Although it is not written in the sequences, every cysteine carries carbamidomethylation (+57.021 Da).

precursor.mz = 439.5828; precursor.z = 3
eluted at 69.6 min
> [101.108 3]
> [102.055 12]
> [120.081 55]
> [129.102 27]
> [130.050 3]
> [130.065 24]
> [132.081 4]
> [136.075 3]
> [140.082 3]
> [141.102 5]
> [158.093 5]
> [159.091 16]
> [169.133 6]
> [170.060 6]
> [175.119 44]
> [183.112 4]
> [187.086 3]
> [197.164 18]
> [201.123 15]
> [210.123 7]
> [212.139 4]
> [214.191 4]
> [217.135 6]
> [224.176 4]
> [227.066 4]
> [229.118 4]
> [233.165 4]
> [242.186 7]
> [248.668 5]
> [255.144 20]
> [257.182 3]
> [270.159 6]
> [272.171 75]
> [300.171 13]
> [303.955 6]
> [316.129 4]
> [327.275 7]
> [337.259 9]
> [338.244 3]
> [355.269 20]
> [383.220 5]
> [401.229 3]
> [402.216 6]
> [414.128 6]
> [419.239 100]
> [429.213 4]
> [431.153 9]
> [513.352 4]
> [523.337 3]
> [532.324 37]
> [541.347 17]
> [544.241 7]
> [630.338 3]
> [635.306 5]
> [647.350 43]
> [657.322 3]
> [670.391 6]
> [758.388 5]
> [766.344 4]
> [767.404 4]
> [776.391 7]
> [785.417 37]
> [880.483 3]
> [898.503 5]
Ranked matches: {"KIIWEDIFPR": "firm, 99%"}
Calculated mass: 1315.7289 Da
Error: -1.7 ppm
Intensity explained: 80%
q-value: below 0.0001
Neutral mass: 1315.727 Da
Stretches of unproven order: K1-I2
Fragment matches:
- a1, 101.108
- immonium E, 102.055
- immonium F, 120.081
- y1-NH3, 158.093
- immonium W, 159.091
- b3-H2O²⁺, 169.133
- y1, 175.119
- int. DI-CO, 201.123
- y3²⁺, 210.123
- a2, 214.191
- b2-H2O, 224.176
- int. DI, 229.118
- b2, 242.186
- y2-NH3, 255.144
- y2, 272.171
- int. IW, 300.171
- int. WE, 316.129
- a3, 327.275
- b3-H2O, 337.259
- b3-NH3, 338.244
- b3, 355.269
- y3-H2O, 401.229
- y3-NH3, 402.216
- y3, 419.239
- int. IWE, 429.213
- int. WED, 431.153
- a4, 513.352
- b4-H2O, 523.337
- y4, 532.324
- b4, 541.347
- int. IWED, 544.241
- y5, 647.350
- b5, 670.391
- y6-H2O, 758.388
- b6-H2O, 767.404
- y6, 776.391
- b6, 785.417
- b7-H2O, 880.483
- b7, 898.503

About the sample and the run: The biological material was derived from Mus musculus. Proteolytic enzyme: trypsin. MS instrument: Q Exactive HF | fragmentation: HCD.